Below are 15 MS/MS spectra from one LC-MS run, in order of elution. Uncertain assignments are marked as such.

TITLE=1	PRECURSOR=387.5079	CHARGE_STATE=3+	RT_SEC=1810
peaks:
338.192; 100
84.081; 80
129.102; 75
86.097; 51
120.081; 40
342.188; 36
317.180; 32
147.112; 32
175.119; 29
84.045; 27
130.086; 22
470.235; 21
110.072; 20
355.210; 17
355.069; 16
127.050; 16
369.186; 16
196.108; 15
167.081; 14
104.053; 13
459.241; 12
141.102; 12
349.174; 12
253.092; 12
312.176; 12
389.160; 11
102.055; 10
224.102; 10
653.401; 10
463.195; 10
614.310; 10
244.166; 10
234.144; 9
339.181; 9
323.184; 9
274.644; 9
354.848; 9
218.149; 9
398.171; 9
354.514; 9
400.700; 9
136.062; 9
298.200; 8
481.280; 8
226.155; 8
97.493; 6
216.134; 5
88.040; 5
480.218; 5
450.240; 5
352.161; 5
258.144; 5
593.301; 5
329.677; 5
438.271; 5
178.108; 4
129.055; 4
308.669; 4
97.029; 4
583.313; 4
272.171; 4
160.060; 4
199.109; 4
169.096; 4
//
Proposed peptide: GS(ph)PQQIDHAK 0.99
Peaks accounted for: 84.045 immonium Q-NH3 | 84.081 immonium K-NH3 | 86.097 immonium L/I | 88.040 immonium D | 110.072 immonium H | 127.050 b2-H3PO4 | 129.102 y1-H2O | 130.086 y1-NH3 | 147.112 y1 | 178.108 y3++ | 218.149 y2 | 224.102 b3-H3PO4 | 352.161 b4-H3PO4 | 354.848 p-H3PO4+++ | 355.210 y3 | 470.235 y4 | 480.218 b5-H3PO4 | 583.313 y5 | 593.301 b6-H3PO4

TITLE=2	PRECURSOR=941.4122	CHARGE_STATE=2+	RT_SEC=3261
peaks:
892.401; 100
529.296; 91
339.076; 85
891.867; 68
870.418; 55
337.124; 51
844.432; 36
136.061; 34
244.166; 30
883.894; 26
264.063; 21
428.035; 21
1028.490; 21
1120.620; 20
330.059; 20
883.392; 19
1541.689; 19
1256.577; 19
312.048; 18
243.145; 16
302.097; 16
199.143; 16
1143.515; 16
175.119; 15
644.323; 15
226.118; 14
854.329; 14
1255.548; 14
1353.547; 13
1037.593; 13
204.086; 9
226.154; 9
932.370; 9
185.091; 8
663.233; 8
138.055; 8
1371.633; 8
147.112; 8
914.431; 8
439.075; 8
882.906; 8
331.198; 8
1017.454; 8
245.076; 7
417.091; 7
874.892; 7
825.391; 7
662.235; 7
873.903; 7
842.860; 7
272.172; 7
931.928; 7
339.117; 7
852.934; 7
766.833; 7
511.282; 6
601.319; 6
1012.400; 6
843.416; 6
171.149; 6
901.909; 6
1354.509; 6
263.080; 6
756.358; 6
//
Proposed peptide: KNST(ph)DLDSAPEDPTSPK 0.55; else KNS(ph)TDLDSAPEDPTSPK 0.45
Peaks accounted for for the first candidate: 147.112 y1 | 226.118 b2-NH3 | 226.154 y2-H2O | 243.145 b2 | 244.166 y2 | 331.198 y3 | 511.282 y5-H2O | 529.296 y5 | 644.323 y6 | 756.358 b7-H3PO4 | 854.329 b7 | 870.418 y8 | 914.431 b9-H3PO4 | 1012.400 b9 | 1028.490 y10 | 1143.515 y11 | 1255.548 b12-H3PO4 | 1371.633 y13 | 1541.689 y15-H3PO4

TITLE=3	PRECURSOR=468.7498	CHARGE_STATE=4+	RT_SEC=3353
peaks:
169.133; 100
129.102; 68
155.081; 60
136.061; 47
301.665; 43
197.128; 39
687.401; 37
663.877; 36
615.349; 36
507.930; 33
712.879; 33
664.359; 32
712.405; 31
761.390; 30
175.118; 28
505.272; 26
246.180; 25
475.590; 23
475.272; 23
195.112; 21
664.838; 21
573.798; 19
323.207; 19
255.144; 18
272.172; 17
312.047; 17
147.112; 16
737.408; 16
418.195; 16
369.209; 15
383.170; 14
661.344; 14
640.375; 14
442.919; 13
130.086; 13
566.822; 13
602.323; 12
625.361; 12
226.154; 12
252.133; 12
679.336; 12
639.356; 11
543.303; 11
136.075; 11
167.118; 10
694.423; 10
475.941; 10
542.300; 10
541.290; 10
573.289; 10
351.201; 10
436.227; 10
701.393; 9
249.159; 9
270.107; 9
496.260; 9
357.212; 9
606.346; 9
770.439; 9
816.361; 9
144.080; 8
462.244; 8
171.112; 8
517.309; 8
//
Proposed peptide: GPPVPPPPKHT(ph)PSKEVK 0.98
Peaks accounted for: 129.102 y1-H2O | 130.086 y1-NH3 | 147.112 y1 | 155.081 b2 | 246.180 y2 | 252.133 b3 | 323.207 a4 | 351.201 b4 | 357.212 y3-H2O | 507.930 y13+++ | 517.309 int. PPPPK | 566.822 y10-H3PO4++ | 615.349 y11-H3PO4++ | 663.877 y12-H3PO4++ | 687.401 y6 | 712.405 y13-H3PO4++ | 761.390 y13++ | 770.439 y7-H3PO4

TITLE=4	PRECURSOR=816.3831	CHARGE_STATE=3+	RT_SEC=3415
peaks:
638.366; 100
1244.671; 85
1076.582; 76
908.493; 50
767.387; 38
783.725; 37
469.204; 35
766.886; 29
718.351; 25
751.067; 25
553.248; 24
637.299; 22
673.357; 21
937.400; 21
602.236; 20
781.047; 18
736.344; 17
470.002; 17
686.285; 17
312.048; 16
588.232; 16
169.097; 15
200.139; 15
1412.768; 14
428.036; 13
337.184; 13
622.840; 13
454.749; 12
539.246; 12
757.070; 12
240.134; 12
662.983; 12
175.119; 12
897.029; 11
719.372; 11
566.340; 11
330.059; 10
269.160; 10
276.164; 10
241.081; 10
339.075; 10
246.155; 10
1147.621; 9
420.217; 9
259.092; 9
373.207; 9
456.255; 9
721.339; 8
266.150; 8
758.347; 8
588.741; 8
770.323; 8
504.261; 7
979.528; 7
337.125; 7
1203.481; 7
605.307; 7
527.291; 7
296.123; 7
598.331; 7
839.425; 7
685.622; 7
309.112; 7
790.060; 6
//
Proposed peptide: YRQRS(ph)PS(ph)PAPAPAPAAAAGPPTR 0.99
Peaks accounted for: 169.097 int. PA | 175.119 y1 | 240.134 int. APA | 266.150 int. PAP | 276.164 y2 | 337.184 b5-H3PO4++ | 454.749 y10++ | 469.204 b7-H3PO4++ | 527.291 y5 | 553.248 b9-H3PO4++ | 598.331 y6 | 602.236 b9++ | 622.840 y14++ | 637.299 b11-H3PO4++ | 673.357 b5-H3PO4 | 686.285 b11++ | 721.339 b13-H3PO4++ | 770.323 b13++ | 783.725 p-H3PO4+++ | 908.493 y10 | 937.400 b7-H3PO4 | 979.528 y11 | 1076.582 y12 | 1147.621 y13 | 1203.481 b9 | 1244.671 y14 | 1412.768 y16

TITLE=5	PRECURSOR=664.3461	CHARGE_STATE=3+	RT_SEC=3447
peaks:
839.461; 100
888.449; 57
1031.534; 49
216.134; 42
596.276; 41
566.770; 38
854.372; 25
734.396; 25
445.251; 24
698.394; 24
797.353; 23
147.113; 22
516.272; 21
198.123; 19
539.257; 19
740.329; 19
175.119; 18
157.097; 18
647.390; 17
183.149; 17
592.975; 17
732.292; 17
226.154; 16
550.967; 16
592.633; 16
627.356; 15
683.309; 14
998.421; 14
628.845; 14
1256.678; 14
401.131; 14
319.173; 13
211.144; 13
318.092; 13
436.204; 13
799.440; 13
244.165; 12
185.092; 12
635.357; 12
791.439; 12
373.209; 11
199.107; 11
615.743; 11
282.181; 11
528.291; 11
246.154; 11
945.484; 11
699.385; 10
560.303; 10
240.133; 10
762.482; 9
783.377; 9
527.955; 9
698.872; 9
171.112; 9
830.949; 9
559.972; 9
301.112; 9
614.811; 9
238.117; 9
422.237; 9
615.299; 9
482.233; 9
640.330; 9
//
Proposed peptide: SKPLAAS(ph)PKPAGLKESSDK 0.90
Peaks accounted for: 147.113 y1 | 157.097 b3++ | 198.123 b2-H2O | 199.107 b2-NH3 | 216.134 b2 | 282.181 int. PLA | 436.204 y4 | 516.272 y10++ | 592.633 y17+++ | 628.845 y12++ | 698.872 y14-H3PO4++ | 734.396 y15-H3PO4++ | 783.377 y15++ | 839.461 y17-H3PO4++ | 888.449 y17++ | 1031.534 y10 | 1256.678 y12

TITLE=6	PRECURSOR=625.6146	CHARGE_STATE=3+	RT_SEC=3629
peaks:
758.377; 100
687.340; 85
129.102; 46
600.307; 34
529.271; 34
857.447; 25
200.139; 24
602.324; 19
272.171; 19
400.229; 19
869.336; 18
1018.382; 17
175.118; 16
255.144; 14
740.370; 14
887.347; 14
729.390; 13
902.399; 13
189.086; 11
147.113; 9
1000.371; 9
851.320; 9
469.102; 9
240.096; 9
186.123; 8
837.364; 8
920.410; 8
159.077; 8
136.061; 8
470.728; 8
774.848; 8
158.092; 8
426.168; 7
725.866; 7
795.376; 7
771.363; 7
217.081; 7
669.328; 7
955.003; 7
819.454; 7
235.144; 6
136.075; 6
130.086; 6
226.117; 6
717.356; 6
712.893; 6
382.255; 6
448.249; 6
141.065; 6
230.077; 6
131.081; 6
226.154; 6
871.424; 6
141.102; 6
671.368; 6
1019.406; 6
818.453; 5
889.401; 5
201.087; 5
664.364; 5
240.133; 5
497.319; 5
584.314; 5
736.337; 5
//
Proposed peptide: NKTS(ph)TTSSMVASAEQPR 0.35; else NKTST(ph)TSSMVASAEQPR 0.20; else NKTSTT(ph)SSMVASAEQPR 0.20; else NKT(ph)STTSSMVASAEQPR 0.15
Peaks accounted for for the first candidate: 131.081 int. AS-CO | 141.065 int. AS-H2O | 158.092 y1-NH3 | 159.077 int. AS | 175.118 y1 | 189.086 int. TS | 201.087 int. AE | 226.117 b2-NH3 | 255.144 y2-NH3 | 272.171 y2 | 400.229 y3 | 529.271 y4 | 600.307 y5 | 669.328 y6-H2O | 687.340 y6 | 740.370 y7-H2O | 758.377 y7 | 857.447 y8 | 869.336 b8-H2O | 887.347 b8 | 920.410 b9-H3PO4 | 1000.371 b9-H2O | 1018.382 b9

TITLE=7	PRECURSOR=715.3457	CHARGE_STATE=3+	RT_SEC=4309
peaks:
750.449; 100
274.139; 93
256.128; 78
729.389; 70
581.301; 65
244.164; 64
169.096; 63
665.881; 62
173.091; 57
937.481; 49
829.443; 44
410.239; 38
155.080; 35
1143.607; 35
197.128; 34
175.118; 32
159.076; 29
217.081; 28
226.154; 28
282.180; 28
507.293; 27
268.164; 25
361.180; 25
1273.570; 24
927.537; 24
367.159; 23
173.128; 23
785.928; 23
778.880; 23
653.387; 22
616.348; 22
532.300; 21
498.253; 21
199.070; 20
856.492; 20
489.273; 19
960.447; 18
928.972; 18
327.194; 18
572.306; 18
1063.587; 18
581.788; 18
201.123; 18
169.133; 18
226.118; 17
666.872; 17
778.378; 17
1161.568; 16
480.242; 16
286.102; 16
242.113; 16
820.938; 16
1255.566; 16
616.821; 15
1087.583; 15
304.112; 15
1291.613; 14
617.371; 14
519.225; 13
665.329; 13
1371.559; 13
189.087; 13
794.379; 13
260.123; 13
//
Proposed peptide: TASESISNLSEAGS(ph)IKKGER 0.98
Peaks accounted for: 155.080 b2-H2O | 173.091 b2 | 175.118 y1 | 242.113 b3-H2O | 260.123 b3 | 286.102 int. SES-H2O | 304.112 int. SES | 361.180 y3 | 489.273 y4 | 572.306 y11-H3PO4++ | 617.371 y5 | 729.389 y14-H3PO4++ | 778.378 y14++ | 778.880 y14++ isotope | 785.928 y15-H3PO4++ | 829.443 y16-H3PO4++ | 856.492 y8-H3PO4 | 927.537 y9-H3PO4 | 937.481 y18-H3PO4++ | 1143.607 y11-H3PO4

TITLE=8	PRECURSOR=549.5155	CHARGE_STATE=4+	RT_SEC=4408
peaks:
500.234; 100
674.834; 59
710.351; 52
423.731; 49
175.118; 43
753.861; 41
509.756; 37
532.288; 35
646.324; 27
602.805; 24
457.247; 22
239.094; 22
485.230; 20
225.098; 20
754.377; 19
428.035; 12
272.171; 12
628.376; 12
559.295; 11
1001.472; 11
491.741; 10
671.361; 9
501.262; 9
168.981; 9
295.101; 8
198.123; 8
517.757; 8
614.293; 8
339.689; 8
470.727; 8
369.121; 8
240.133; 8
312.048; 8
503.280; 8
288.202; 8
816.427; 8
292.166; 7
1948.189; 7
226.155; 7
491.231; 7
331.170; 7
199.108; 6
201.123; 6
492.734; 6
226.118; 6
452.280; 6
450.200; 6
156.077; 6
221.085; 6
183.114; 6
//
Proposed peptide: KKS(ph)QHSAGSSVGDASRPPYR 0.95
Peaks accounted for: 175.118 y1 | 225.098 int. HS | 339.689 b6-H3PO4++ | 423.731 y7++ | 509.756 y9++ | 532.288 y4 | 559.295 y10++ | 602.805 y11++ | 646.324 y12++ | 671.361 y5-NH3 | 674.834 y13++ | 710.351 y14++ | 753.861 y15++ | 1001.472 y9-NH3

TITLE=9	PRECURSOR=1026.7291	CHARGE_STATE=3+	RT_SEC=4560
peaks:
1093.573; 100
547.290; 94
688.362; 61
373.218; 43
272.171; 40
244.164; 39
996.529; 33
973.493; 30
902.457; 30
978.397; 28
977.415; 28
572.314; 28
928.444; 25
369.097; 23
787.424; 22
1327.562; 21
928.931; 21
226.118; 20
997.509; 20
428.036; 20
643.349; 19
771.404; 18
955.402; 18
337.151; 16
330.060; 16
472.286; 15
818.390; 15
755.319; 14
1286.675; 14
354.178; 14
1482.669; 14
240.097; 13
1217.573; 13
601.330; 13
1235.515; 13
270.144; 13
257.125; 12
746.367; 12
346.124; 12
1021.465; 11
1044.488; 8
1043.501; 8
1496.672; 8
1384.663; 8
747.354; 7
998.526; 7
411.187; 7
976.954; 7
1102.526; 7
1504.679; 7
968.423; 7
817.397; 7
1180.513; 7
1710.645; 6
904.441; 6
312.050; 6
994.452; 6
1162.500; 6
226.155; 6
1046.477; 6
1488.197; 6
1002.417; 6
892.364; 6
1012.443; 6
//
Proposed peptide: not identified

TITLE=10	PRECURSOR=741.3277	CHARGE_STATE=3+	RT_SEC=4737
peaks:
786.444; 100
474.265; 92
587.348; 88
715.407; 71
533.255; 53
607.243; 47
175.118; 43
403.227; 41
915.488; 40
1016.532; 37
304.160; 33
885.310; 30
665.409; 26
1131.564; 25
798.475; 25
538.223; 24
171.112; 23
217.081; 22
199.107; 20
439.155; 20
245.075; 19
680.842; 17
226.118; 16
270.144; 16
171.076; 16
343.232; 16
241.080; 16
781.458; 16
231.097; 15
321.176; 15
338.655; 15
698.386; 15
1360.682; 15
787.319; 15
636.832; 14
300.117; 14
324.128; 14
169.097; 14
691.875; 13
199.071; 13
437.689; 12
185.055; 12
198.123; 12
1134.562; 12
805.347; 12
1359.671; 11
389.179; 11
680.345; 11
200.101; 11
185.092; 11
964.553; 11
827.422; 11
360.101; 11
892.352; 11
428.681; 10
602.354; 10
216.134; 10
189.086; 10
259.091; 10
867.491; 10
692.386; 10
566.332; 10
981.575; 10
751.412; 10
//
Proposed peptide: DAHDVS(ph)PTSTDTEAQLAVER 0.98
Peaks accounted for: 171.076 int. TS-H2O | 171.112 int. AV | 175.118 y1 | 189.086 int. TS | 199.071 int. TD-H2O | 199.107 int. PT | 200.101 int. AQ | 217.081 int. TD | 231.097 int. TE | 304.160 y2 | 324.128 b3 | 403.227 y3 | 439.155 b4 | 474.265 y4 | 538.223 b5 | 587.348 y5 | 607.243 b6-H3PO4 | 698.386 y6-NH3 | 715.407 y6 | 786.444 y7 | 805.347 b8-H3PO4 | 885.310 b8-H2O | 915.488 y8 | 1016.532 y9 | 1131.564 y10

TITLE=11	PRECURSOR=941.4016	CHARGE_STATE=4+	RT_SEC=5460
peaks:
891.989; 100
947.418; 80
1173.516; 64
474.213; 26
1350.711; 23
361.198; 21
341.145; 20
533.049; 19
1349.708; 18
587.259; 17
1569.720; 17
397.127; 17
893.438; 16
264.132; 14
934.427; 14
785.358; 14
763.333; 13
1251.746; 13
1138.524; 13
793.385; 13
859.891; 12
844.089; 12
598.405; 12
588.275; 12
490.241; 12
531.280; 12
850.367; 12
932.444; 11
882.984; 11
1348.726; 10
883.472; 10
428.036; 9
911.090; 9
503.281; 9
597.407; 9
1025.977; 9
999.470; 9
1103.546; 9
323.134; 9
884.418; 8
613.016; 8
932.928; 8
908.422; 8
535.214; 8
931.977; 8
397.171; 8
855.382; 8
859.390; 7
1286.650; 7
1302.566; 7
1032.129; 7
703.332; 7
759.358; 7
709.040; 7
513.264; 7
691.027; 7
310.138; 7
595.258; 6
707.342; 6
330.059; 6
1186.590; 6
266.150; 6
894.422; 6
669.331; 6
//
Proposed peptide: ETPSSS(ph)PVS(ph)PQETPQHESKPGLEPEPSSADEWR 0.20; else ET(ph)PSSSPVS(ph)PQETPQHESKPGLEPEPSSADEWR 0.15; else ET(ph)PSSS(ph)PVSPQETPQHESKPGLEPEPSSADEWR 0.10; else ETPSSS(ph)PVSPQET(ph)PQHESKPGLEPEPSSADEWR 0.10; else another sequence or form 0.45
Peaks accounted for for the first candidate: 310.138 b3-H2O | 361.198 y2 | 397.171 b4-H2O | 474.213 y8++ | 490.241 y3 | 587.259 y10++ | 707.342 int. PQHESK | 759.358 y20+++ | 763.333 y6 | 785.358 y14++ | 850.367 y7 | 884.418 y16-NH3++ | 911.090 y24+++ | 947.418 y8 | 1025.977 y18++ | 1032.129 y27+++ | 1138.524 y20++ | 1173.516 y10 | 1302.566 y11 | 1569.720 y14

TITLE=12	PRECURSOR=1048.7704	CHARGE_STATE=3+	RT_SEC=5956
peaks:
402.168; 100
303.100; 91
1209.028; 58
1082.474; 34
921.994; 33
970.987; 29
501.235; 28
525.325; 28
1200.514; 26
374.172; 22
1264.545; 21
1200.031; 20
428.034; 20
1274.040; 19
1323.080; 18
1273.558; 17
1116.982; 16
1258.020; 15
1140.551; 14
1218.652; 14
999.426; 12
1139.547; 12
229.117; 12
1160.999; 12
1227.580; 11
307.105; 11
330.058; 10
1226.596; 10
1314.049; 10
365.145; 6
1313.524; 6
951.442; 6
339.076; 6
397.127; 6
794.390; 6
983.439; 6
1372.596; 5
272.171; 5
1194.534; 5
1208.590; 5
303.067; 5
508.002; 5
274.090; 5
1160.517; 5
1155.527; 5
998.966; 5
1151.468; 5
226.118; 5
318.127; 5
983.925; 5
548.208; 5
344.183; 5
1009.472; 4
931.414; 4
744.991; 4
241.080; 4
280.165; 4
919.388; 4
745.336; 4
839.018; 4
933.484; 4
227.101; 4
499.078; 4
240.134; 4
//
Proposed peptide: (ac)-MEVVEPSS(ph)PTEEEEEEEEHAAEPRPR 0.90
Peaks accounted for: 227.101 int. EP | 229.117 int. EV | 272.171 y2 | 303.100 b2 | 374.172 a3 | 402.168 b3 | 501.235 b4 | 525.325 y4 | 933.484 y8 | 983.439 y16++ | 1082.474 y18++ | 1116.982 y19-H3PO4++ | 1160.517 y20-H3PO4++ | 1209.028 y21-H3PO4++ | 1258.020 y21++ | 1273.558 y22-H3PO4++ | 1313.524 y22-H2O++ | 1323.080 y23-H3PO4++ | 1372.596 y24-H3PO4++

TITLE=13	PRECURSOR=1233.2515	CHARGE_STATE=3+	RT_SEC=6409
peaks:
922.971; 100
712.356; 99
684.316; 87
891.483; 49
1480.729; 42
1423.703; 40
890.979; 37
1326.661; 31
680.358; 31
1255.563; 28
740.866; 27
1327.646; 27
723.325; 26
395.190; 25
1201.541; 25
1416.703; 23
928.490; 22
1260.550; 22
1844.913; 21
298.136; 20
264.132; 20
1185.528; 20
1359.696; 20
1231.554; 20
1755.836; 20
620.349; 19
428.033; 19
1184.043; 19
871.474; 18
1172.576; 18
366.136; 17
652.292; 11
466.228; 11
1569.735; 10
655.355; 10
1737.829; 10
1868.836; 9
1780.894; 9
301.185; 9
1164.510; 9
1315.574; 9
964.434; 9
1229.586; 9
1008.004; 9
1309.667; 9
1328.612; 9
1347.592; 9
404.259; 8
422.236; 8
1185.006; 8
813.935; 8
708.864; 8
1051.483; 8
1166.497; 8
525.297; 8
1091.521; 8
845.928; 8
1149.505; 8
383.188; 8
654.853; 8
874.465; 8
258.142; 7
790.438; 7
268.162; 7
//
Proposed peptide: EKVVS(ph)PPATPDNPADSPAPGPLGPPGPM(ox)GPPGPPGPPR 0.85; else EKVVSPPAT(ph)PDNPADSPAPGPLGPPGPM(ox)GPPGPPGPPR 0.05
Peaks accounted for for the first candidate: 258.142 b2 | 268.162 int. GPL | 422.236 int. PGPLG | 525.297 b5-H3PO4 | 620.349 y6 | 680.358 y15-CH4SO++ | 708.864 y16-CH4SO++ | 712.356 y15++ | 740.866 y16++ | 790.438 b8-H3PO4 | 813.935 y18-CH4SO++ | 845.928 y18++ | 871.474 y9 | 891.483 b9-H3PO4 | 922.971 y20++ | 928.490 y10 | 1172.576 y12 | 1201.541 b11 | 1229.586 y13 | 1315.574 b12 | 1326.661 y14 | 1423.703 y15 | 1480.729 y16 | 1755.836 b18-H3PO4 | 1844.913 y20

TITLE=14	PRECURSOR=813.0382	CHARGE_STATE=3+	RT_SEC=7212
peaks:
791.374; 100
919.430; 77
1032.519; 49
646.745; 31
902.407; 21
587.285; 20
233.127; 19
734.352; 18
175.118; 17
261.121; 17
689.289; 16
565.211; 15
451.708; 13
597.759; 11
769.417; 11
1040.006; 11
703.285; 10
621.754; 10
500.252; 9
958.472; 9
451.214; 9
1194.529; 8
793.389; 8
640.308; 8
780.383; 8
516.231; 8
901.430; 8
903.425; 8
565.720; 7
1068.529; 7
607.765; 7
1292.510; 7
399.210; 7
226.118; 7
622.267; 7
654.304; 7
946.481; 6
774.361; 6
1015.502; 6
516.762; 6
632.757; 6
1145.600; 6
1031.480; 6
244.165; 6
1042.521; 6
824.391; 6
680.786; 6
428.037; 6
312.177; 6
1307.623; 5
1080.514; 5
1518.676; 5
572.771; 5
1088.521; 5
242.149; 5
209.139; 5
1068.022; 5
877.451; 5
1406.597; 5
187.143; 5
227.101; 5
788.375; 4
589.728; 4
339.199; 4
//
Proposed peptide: YPYSSRS(ph)QENILQGFSTSHR 0.50; else YPYSS(ph)RSQENILQGFSTSHR 0.25; else YPYS(ph)SRSQENILQGFSTSHR 0.25
Peaks accounted for for the first candidate: 175.118 y1 | 233.127 a2 | 242.149 int. LQ | 261.121 b2 | 312.177 y2 | 399.210 y3 | 451.214 y8-H2O++ | 451.708 y8-NH3++ | 500.252 y4 | 516.762 y9++ | 587.285 y5 | 589.728 b9++ | 597.759 b10-H3PO4++ | 646.745 b10++ | 654.304 b11-H3PO4++ | 703.285 b11++ | 734.352 y6 | 774.361 y7-NH3 | 780.383 p-H3PO4+++ | 791.374 y7 | 793.389 y14-H3PO4++ | 901.430 y8-H2O | 902.407 y8-NH3 | 919.430 y8 | 958.472 y17-H3PO4++ | 1015.502 y9-NH3 | 1032.519 y9 | 1040.006 y18-H3PO4++ | 1088.521 y19-H3PO4++ | 1145.600 y10 | 1194.529 b10-H3PO4 | 1518.676 b12

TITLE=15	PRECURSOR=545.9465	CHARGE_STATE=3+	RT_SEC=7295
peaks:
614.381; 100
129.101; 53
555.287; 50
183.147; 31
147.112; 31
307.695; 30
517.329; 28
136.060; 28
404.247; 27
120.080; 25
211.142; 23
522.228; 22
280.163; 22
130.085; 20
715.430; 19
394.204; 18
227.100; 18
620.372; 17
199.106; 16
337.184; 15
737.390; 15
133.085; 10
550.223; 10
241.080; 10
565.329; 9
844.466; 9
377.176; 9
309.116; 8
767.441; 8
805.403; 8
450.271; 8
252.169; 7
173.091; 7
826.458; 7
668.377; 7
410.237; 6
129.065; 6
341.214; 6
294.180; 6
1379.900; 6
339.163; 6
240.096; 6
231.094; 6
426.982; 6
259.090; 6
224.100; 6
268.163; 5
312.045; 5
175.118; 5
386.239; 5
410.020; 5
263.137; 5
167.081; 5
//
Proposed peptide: ATS(ph)PLIEETPIGSIK 0.98
Peaks accounted for: 129.101 y1-H2O | 130.085 y1-NH3 | 147.112 y1 | 173.091 b2 | 268.163 int. PIG | 307.695 y6++ | 339.163 b4-H3PO4 | 386.239 y4-H2O | 404.247 y4 | 517.329 y5 | 522.228 a5 | 550.223 b5 | 565.329 b6-H3PO4 | 614.381 y6 | 715.430 y7 | 826.458 y8-H2O | 844.466 y8

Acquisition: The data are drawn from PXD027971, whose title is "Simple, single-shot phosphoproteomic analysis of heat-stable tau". Species in the dataset: Macaca mulatta and Rattus norvegicus. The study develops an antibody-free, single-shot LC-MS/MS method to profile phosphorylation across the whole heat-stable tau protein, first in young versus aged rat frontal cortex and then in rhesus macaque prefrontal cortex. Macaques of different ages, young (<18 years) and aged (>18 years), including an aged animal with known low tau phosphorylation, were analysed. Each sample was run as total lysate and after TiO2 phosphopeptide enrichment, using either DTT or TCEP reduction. Recorded for this sample: material: dorsolateral prefrontal cortex; time: 25.3 years of age; age group: aged; extract: heat-stable fraction, TiO2 phosphopeptide enrichment. The protease used was trypsin. The mass spectrometer was Q Exactive.